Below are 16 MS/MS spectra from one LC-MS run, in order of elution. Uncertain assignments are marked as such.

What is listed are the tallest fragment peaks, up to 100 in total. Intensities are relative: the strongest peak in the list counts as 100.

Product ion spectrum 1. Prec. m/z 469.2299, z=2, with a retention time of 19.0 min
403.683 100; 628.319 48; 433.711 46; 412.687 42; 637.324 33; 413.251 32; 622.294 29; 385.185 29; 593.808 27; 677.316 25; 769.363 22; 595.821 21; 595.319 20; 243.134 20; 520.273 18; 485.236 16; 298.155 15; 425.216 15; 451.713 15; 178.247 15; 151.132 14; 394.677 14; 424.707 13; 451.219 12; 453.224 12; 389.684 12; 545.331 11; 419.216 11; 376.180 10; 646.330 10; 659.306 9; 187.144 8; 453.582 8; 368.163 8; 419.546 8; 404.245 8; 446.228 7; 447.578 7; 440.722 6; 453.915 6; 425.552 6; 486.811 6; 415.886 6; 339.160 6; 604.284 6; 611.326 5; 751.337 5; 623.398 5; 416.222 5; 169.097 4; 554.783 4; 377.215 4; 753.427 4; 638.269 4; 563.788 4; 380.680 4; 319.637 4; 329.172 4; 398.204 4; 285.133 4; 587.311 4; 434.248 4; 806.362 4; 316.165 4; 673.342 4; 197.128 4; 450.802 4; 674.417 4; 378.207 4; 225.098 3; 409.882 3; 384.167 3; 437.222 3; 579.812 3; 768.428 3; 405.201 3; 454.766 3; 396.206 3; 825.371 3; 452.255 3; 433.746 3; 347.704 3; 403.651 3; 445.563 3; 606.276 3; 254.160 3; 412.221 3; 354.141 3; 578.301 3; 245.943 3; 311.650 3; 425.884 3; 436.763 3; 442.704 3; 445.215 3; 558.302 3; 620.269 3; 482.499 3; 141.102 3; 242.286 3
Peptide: APFHSHEL
ID confidence: firm
Fragment assignments:
| m/z | ion |
|---|---|
| 398.204 | y3 |
| 485.236 | y4 |
| 622.294 | y5 |
| 311.650 | y5^2 |
| 769.363 | y6 |
| 385.185 | y6^2 |
| 433.711 | y7^2 |
| 169.097 | b2 |
| 316.165 | b3 |
| 453.224 | b4 |
| 677.316 | b6 |
| 339.160 | b6^2 |
| 806.362 | b7 |
| 403.683 | b7^2 |
| 243.134 | y2-18 |
| 604.284 | y5-18 |
| 376.180 | y6-18^2 |
| 424.707 | y7-18^2 |
| 298.155 | b3-18 |
| 659.306 | b6-18 |
| 394.677 | b7-18^2 |
| 141.102 | a2 |
| 354.141 | int SHE |
| 606.276 | int PFHSH |

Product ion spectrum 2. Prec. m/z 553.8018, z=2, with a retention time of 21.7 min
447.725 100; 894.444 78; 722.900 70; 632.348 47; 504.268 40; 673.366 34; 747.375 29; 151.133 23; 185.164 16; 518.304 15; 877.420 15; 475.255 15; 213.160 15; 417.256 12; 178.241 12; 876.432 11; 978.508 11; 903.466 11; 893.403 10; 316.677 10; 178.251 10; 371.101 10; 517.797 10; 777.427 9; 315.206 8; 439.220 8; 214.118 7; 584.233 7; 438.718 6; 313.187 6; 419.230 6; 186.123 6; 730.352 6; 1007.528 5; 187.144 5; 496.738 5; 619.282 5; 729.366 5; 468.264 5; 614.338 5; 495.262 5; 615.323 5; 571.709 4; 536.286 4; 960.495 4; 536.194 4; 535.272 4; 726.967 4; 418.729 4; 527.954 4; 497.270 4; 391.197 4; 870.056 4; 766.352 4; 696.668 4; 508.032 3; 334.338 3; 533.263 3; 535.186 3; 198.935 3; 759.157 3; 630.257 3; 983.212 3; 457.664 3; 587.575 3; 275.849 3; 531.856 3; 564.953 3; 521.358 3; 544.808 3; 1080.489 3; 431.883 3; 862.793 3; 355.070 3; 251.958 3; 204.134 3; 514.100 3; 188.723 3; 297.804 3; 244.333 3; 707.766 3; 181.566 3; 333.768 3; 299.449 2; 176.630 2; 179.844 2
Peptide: VLFDNTGRGK
ID confidence: firm
Fragment assignments:
| m/z | ion |
|---|---|
| 204.134 | y2 |
| 417.256 | y4 |
| 518.304 | y5 |
| 632.348 | y6 |
| 316.677 | y6^2 |
| 894.444 | y8 |
| 447.725 | y8^2 |
| 1007.528 | y9 |
| 504.268 | y9^2 |
| 213.160 | b2 |
| 475.255 | b4 |
| 747.375 | b7 |
| 903.466 | b8 |
| 960.495 | b9 |
| 186.123 | y2-18 |
| 614.338 | y6-18 |
| 615.323 | y6-17 |
| 876.432 | y8-18 |
| 877.420 | y8-17 |
| 438.718 | y8-18^2 |
| 495.262 | y9-18^2 |
| 729.366 | b7-18 |
| 185.164 | a2 |

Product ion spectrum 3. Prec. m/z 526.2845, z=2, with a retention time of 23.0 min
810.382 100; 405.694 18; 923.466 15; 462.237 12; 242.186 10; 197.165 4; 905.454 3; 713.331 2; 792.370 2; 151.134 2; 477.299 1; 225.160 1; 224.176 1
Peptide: KLPGGSYMAK
ID confidence: fair
Not ruled out: KLPSYGMQK, speculative
More than one peptide fits the precursor and some of the fragments.
Fragment assignments (top candidate):
| m/z | ion |
|---|---|
| 713.331 | y7 |
| 810.382 | y8 |
| 405.694 | y8^2 |
| 923.466 | y9 |
| 462.237 | y9^2 |
| 242.186 | b2 |
| 905.454 | b9 |
| 792.370 | y8-18 |
| 224.176 | b2-18 |
| 225.160 | b2-17 |

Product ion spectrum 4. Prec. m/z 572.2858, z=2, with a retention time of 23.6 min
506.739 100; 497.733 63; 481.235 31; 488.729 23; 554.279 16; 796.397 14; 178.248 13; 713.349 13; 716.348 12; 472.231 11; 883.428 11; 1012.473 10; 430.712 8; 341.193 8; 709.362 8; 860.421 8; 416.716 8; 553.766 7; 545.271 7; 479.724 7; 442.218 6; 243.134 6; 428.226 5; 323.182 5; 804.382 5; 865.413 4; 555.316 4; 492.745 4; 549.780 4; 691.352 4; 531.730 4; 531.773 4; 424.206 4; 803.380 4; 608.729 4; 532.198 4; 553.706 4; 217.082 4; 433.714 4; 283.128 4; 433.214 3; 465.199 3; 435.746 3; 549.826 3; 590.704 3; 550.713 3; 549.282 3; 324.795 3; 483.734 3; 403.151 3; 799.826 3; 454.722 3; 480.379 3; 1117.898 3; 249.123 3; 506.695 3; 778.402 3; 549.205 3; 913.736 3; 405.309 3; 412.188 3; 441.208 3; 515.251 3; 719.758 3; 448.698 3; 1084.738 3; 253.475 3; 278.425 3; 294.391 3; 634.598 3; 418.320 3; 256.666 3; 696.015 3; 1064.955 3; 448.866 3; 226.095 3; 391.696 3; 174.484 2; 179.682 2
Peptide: SPRSPPSSSEI
ID confidence: firm
Fragment assignments:
| m/z | ion |
|---|---|
| 716.348 | y7 |
| 803.380 | y8 |
| 341.193 | b3 |
| 428.226 | b4 |
| 709.362 | b7 |
| 796.397 | b8 |
| 883.428 | b9 |
| 442.218 | b9^2 |
| 1012.473 | b10 |
| 506.739 | b10^2 |
| 243.134 | y2-18 |
| 323.182 | b3-18 |
| 691.352 | b7-18 |
| 865.413 | b9-18 |
| 433.214 | b9-18^2 |
| 497.733 | b10-18^2 |
| 217.082 | int SE |
| 433.714 | b9-18^2 M+1 |

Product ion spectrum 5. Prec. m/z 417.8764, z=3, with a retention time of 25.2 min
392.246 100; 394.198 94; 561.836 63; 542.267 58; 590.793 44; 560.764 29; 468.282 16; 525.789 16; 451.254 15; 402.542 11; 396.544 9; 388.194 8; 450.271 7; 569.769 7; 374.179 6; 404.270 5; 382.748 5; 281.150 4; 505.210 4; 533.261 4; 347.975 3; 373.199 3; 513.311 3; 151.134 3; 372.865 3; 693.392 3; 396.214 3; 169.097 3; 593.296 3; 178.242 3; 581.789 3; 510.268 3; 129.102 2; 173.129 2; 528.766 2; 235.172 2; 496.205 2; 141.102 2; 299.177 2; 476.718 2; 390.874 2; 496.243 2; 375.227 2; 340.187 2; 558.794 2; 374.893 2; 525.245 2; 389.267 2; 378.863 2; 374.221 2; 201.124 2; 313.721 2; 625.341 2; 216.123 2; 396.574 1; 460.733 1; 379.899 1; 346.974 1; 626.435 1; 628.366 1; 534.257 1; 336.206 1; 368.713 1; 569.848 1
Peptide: APYERRAM[Oxidation]EL
ID confidence: firm
Fragment assignments:
| m/z | ion |
|---|---|
| 396.214 | y6^2 |
| 460.733 | y7^2 |
| 542.267 | y8^2 |
| 590.793 | y9^2 |
| 394.198 | y9^3 |
| 169.097 | b2 |
| 496.243 | b8^2 |
| 560.764 | b9^2 |
| 510.268 | y8-64^2 |
| 533.261 | y8-18^2 |
| 558.794 | y9-64^2 |
| 581.789 | y9-18^2 |
| 141.102 | a2 |
| 396.544 | precursor-64^3 |

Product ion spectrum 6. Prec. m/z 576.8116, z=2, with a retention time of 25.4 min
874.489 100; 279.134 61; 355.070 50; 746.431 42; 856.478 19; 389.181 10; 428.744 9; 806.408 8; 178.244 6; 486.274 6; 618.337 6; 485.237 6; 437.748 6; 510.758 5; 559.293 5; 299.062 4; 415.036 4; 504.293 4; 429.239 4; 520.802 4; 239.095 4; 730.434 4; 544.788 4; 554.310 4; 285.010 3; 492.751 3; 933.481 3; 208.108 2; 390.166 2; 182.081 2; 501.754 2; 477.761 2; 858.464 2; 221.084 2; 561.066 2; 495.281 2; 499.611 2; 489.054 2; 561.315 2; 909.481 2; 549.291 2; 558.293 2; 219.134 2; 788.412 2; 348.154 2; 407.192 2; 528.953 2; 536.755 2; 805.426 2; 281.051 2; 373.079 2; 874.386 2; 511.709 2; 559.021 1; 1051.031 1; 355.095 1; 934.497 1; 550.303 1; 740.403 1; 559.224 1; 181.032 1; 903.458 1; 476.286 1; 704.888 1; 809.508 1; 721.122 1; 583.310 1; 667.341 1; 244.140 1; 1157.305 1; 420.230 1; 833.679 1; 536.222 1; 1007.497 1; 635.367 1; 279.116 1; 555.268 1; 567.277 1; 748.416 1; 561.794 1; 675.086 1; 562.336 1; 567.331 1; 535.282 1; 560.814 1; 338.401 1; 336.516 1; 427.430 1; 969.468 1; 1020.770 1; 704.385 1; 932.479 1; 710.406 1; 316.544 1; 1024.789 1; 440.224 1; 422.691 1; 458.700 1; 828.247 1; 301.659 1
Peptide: SRFLNKQPY
ID confidence: firm
Fragment assignments:
| m/z | ion |
|---|---|
| 182.081 | y1 |
| 279.134 | y2 |
| 407.192 | y3 |
| 535.282 | y4 |
| 909.481 | y7 |
| 244.140 | b2 |
| 504.293 | b4 |
| 618.337 | b5 |
| 746.431 | b6 |
| 874.489 | b7 |
| 437.748 | b7^2 |
| 486.274 | b8^2 |
| 389.181 | y3-18 |
| 390.166 | y3-17 |
| 856.478 | b7-18 |
| 428.744 | b7-18^2 |
| 429.239 | b7-17^2 |
| 477.761 | b8-17^2 |
Likely interfering peptide: SPYPTKTQTM (2+), giving b3 348.154, y7 806.408, b8 903.458, y8 969.468

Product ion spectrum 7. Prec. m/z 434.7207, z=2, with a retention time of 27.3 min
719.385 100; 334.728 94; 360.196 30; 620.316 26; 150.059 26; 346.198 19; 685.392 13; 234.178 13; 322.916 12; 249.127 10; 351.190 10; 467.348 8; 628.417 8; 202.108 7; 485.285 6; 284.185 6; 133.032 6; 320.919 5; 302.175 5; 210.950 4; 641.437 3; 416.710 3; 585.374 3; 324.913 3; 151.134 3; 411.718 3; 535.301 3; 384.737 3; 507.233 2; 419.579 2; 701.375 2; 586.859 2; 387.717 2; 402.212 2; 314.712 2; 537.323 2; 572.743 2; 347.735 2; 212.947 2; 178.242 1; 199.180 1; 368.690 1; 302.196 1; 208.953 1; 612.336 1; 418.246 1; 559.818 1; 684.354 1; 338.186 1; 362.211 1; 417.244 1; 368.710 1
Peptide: SPHGGALVM
ID confidence: firm
Fragment assignments:
| m/z | ion |
|---|---|
| 150.059 | y1 |
| 249.127 | y2 |
| 362.211 | y3 |
| 684.354 | y7 |
| 507.233 | b6 |
| 620.316 | b7 |
| 719.385 | b8 |
| 360.196 | b8^2 |
| 701.375 | b8-18 |
| 351.190 | b8-18^2 |

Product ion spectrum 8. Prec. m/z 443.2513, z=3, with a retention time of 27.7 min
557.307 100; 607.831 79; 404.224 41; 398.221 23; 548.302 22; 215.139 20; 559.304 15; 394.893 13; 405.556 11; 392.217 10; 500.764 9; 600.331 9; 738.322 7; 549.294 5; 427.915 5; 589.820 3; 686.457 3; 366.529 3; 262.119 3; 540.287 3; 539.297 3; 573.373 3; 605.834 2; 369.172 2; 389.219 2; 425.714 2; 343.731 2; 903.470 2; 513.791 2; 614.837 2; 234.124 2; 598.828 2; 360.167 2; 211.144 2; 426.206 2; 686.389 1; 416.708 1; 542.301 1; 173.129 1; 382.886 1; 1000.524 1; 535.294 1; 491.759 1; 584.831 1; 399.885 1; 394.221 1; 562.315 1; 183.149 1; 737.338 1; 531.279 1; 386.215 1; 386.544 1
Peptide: IPYRPKPSSSPV
ID confidence: good
Fragment assignments:
| m/z | ion |
|---|---|
| 215.139 | y2 |
| 559.304 | y10^2 |
| 607.831 | y11^2 |
| 405.556 | y11^3 |
| 211.144 | b2 |
| 513.791 | b9^2 |
| 557.307 | b10^2 |
| 605.834 | b11^2 |
| 598.828 | y11-18^2 |
| 548.302 | b10-18^2 |
| 183.149 | a2 |

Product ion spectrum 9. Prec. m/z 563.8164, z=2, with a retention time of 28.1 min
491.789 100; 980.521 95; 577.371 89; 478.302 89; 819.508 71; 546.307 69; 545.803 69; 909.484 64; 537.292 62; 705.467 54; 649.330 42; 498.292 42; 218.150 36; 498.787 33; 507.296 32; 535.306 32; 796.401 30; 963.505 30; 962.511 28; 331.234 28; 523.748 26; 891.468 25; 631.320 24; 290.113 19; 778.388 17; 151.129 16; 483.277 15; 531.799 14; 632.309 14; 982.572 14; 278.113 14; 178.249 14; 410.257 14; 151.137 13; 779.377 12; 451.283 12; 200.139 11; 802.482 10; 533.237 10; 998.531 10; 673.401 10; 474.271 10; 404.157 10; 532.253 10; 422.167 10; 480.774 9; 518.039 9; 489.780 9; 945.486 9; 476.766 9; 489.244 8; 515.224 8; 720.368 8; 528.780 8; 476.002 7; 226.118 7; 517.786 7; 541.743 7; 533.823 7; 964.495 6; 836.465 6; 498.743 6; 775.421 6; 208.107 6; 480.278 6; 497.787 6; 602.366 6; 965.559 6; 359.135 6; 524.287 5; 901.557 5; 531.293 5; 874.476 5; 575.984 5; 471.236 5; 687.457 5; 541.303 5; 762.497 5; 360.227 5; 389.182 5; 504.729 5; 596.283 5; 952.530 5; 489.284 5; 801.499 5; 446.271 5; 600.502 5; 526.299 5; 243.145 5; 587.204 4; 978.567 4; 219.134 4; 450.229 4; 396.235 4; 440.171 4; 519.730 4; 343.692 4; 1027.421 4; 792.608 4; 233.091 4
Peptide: GSYNKVFLAK
ID confidence: firm
Fragment assignments:
| m/z | ion |
|---|---|
| 218.150 | y2 |
| 331.234 | y3 |
| 478.302 | y4 |
| 577.371 | y5 |
| 705.467 | y6 |
| 819.508 | y7 |
| 410.257 | y7^2 |
| 982.572 | y8 |
| 491.789 | y8^2 |
| 535.306 | y9^2 |
| 422.167 | b4 |
| 649.330 | b6 |
| 796.401 | b7 |
| 909.484 | b8 |
| 980.521 | b9 |
| 200.139 | y2-18 |
| 802.482 | y7-17 |
| 483.277 | y8-17^2 |
| 526.299 | y9-18^2 |
| 290.113 | b3-18 |
| 404.157 | b4-18 |
| 532.253 | b5-18 |
| 533.237 | b5-17 |
| 631.320 | b6-18 |
| 632.309 | b6-17 |
| 778.388 | b7-18 |
| 779.377 | b7-17 |
| 891.468 | b8-18 |
| 962.511 | b9-18 |
| 952.530 | a9 |
| 243.145 | int NK |
| 278.113 | int YN |
| 360.227 | int VFL |
| 489.284 | int NKVF |

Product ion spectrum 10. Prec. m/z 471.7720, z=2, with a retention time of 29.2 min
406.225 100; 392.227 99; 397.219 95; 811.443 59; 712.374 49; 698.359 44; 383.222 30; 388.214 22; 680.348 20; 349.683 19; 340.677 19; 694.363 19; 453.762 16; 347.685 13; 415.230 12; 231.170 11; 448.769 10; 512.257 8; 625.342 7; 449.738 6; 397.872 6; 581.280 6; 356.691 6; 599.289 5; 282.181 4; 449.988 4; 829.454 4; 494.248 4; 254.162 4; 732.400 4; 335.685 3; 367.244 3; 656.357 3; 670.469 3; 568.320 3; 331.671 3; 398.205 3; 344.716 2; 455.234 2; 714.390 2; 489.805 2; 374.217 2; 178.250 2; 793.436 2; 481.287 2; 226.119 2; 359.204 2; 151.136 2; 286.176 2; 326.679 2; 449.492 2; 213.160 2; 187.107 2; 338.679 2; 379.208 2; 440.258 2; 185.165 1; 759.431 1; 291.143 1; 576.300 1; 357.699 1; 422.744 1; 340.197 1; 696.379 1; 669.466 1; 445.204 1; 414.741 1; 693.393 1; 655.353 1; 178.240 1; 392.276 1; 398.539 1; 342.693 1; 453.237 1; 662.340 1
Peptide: LPRGGSGSVL
ID confidence: firm
Fragment assignments:
| m/z | ion |
|---|---|
| 231.170 | y2 |
| 576.300 | y7 |
| 732.400 | y8 |
| 829.454 | y9 |
| 415.230 | y9^2 |
| 367.244 | b3 |
| 481.287 | b5 |
| 568.320 | b6 |
| 625.342 | b7 |
| 712.374 | b8 |
| 356.691 | b8^2 |
| 811.443 | b9 |
| 406.225 | b9^2 |
| 213.160 | y2-18 |
| 714.390 | y8-18 |
| 357.699 | y8-18^2 |
| 694.363 | b8-18 |
| 347.685 | b8-18^2 |
| 793.436 | b9-18 |
| 397.219 | b9-18^2 |
| 187.107 | int SV |
| 254.162 | int PR |
| 455.234 | int PRGGS |
| 512.257 | int PRGGSG |

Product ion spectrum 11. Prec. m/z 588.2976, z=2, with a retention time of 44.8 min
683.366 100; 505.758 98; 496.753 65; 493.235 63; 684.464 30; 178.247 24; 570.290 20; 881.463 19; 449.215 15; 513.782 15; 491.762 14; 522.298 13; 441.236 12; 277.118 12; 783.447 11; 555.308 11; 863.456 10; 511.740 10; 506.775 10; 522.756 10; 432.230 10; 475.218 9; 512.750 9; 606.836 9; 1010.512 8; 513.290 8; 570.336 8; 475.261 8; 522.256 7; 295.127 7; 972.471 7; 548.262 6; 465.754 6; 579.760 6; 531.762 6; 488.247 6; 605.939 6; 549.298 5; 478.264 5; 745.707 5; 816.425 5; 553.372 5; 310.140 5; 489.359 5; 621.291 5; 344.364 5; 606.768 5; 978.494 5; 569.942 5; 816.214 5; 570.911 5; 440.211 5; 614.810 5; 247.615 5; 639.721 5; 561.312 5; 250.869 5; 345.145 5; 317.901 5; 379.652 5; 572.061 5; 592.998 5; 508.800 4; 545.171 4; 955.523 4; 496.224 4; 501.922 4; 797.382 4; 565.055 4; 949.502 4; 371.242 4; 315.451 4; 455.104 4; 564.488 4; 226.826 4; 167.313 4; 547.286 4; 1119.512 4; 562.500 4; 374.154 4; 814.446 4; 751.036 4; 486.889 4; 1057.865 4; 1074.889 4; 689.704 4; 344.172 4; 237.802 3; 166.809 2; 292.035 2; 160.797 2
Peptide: LPRGMQPTEF
ID confidence: firm
Fragment assignments:
| m/z | ion |
|---|---|
| 295.127 | y2 |
| 493.235 | y4 |
| 621.291 | y5 |
| 531.762 | y9^2 |
| 555.308 | b5 |
| 683.366 | b6 |
| 881.463 | b8 |
| 441.236 | b8^2 |
| 1010.512 | b9 |
| 505.758 | b9^2 |
| 277.118 | y2-18 |
| 475.218 | y4-18 |
| 522.756 | y9-18^2 |
| 863.456 | b8-18 |
| 432.230 | b8-18^2 |
| 496.753 | b9-18^2 |

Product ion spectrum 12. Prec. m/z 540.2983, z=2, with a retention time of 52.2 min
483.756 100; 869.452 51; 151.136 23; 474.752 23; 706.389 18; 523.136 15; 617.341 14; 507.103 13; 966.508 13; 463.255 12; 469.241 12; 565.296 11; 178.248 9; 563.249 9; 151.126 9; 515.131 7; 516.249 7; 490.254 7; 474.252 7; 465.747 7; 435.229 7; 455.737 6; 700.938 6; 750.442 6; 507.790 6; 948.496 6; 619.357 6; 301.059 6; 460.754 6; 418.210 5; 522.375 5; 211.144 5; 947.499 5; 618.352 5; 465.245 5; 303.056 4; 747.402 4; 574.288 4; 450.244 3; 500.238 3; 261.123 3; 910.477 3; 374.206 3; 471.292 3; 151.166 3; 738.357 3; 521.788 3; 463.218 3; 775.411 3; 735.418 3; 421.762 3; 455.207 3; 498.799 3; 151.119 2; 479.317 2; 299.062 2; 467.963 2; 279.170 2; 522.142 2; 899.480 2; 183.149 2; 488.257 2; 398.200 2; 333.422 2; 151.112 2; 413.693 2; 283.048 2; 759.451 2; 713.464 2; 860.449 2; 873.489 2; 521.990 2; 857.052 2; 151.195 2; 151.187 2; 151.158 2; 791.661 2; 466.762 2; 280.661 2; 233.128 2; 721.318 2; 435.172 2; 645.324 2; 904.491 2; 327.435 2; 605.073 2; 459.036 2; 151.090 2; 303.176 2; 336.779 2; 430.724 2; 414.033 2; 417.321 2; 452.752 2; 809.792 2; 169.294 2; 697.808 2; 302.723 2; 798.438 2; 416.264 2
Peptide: LPYSRPSFL
ID confidence: firm
Fragment assignments:
| m/z | ion |
|---|---|
| 279.170 | y2 |
| 463.255 | y4 |
| 619.357 | y5 |
| 706.389 | y6 |
| 869.452 | y7 |
| 435.229 | y7^2 |
| 966.508 | y8 |
| 483.756 | y8^2 |
| 211.144 | b2 |
| 374.206 | b3 |
| 617.341 | b5 |
| 948.496 | b8 |
| 474.752 | b8^2 |
| 465.747 | b8-18^2 |
| 183.149 | a2 |
| 233.128 | int PY-28 |
| 261.123 | int PY |

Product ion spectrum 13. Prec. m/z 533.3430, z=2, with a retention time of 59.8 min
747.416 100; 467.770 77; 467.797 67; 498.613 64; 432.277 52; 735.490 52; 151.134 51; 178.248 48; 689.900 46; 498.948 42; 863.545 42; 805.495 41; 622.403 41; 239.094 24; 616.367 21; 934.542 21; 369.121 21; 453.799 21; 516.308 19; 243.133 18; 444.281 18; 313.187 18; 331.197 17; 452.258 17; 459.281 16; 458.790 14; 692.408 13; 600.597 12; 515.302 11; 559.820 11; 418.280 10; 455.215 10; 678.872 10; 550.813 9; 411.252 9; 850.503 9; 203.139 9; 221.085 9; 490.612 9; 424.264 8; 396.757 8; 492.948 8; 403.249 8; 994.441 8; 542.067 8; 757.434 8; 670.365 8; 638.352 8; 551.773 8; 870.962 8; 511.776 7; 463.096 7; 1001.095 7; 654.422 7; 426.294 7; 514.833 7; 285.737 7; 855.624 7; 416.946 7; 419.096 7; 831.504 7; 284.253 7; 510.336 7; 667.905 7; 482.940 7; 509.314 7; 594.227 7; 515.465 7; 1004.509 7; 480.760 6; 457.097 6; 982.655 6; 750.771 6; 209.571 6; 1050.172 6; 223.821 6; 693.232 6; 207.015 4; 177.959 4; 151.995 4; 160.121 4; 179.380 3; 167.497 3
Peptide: APARLLLQAL
ID confidence: firm
Fragment assignments:
| m/z | ion |
|---|---|
| 203.139 | y2 |
| 331.197 | y3 |
| 444.281 | y4 |
| 509.314 | b5 |
| 622.403 | b6 |
| 735.490 | b7 |
| 863.545 | b8 |
| 432.277 | b8^2 |
| 467.797 | b9^2 |
| 313.187 | y3-18 |
| 458.790 | b9-18^2 |
| 459.281 | b9-17^2 |

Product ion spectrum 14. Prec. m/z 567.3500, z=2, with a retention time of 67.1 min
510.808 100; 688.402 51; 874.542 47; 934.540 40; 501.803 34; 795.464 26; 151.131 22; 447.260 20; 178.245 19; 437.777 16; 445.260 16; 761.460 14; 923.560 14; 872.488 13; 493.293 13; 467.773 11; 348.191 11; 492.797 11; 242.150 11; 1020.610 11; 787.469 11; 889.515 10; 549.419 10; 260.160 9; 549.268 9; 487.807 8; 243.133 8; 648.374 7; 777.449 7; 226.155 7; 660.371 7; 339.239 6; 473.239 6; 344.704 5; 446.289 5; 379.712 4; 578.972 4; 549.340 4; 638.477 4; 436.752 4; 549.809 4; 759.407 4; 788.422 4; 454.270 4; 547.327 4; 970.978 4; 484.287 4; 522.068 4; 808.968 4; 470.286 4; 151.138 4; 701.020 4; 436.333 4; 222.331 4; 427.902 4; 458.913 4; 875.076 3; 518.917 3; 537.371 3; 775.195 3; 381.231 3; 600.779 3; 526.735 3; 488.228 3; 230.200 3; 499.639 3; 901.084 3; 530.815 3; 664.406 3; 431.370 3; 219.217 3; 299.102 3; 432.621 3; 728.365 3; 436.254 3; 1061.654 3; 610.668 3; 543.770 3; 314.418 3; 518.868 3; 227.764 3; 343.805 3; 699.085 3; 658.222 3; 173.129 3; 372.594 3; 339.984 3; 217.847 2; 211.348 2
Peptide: IPKPPDLLQL
ID confidence: firm
Fragment assignments:
| m/z | ion |
|---|---|
| 260.160 | y2 |
| 795.464 | y7 |
| 923.560 | y8 |
| 1020.610 | y9 |
| 510.808 | y9^2 |
| 339.239 | b3 |
| 648.374 | b6 |
| 761.460 | b7 |
| 381.231 | b7^2 |
| 874.542 | b8 |
| 437.777 | b8^2 |
| 501.803 | b9^2 |
| 242.150 | y2-18 |
| 243.133 | y2-17 |
| 777.449 | y7-18 |
| 492.797 | b9-18^2 |
| 493.293 | b9-17^2 |
| 226.155 | int PK |

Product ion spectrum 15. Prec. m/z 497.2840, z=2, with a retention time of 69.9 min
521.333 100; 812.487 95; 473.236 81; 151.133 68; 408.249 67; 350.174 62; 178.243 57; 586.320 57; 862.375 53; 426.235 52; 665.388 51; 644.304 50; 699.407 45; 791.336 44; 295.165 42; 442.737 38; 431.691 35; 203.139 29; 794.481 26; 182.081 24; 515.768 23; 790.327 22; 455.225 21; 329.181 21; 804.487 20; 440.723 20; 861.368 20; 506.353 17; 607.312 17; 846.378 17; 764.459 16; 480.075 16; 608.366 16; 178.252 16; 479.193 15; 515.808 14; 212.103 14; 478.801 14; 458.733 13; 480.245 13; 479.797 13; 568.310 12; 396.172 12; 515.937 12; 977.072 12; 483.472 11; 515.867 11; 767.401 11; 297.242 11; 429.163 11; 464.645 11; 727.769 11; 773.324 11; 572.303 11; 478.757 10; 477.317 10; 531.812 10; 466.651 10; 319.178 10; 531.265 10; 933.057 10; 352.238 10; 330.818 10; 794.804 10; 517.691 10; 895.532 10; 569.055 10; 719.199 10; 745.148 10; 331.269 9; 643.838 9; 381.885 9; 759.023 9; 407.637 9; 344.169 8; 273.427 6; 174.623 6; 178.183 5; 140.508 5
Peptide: GTAVGSILLY
ID confidence: firm
Fragment assignments:
| m/z | ion |
|---|---|
| 182.081 | y1 |
| 295.165 | y2 |
| 408.249 | y3 |
| 521.333 | y4 |
| 608.366 | y5 |
| 665.388 | y6 |
| 764.459 | y7 |
| 329.181 | b4 |
| 473.236 | b6 |
| 586.320 | b7 |
| 699.407 | b8 |
| 812.487 | b9 |
| 212.103 | b3-18 |
| 455.225 | b6-18 |
| 568.310 | b7-18 |
| 794.481 | b9-18 |

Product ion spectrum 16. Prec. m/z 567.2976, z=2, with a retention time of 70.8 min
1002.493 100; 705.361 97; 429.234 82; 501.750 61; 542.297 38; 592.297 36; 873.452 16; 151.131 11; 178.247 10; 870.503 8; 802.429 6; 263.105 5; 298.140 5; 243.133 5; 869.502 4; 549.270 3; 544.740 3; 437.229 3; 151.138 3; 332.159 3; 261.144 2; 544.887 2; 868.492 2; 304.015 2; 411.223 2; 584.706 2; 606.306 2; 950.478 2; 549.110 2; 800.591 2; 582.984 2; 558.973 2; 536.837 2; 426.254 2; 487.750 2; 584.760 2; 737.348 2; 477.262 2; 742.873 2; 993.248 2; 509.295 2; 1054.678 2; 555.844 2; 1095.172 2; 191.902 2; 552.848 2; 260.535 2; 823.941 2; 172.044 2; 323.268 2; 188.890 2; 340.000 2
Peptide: APYPLYPAEL
ID confidence: firm
Fragment assignments:
| m/z | ion |
|---|---|
| 261.144 | y2 |
| 429.234 | y4 |
| 592.297 | y5 |
| 332.159 | b3 |
| 542.297 | b5 |
| 705.361 | b6 |
| 873.452 | b8 |
| 1002.493 | b9 |
| 243.133 | y2-18 |
| 411.223 | y4-18 |
| 298.140 | int PAE |

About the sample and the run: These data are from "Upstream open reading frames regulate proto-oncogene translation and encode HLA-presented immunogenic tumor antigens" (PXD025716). Source organism: Homo sapiens. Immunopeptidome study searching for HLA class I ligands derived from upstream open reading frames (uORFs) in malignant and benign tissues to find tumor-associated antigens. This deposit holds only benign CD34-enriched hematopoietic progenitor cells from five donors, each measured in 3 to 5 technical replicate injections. Sample conditions: material: CD34-enriched hematopoietic progenitor cells from mobilized blood; clinical group: benign (no hematological malignancy); extract: HLA class I peptides (W6/32 immunoaffinity); method: nano-LC-MS/MS, Orbitrap Fusion Lumos, CID, positive. Measurement was carried out with no protease digestion. Fragmentation used: CID.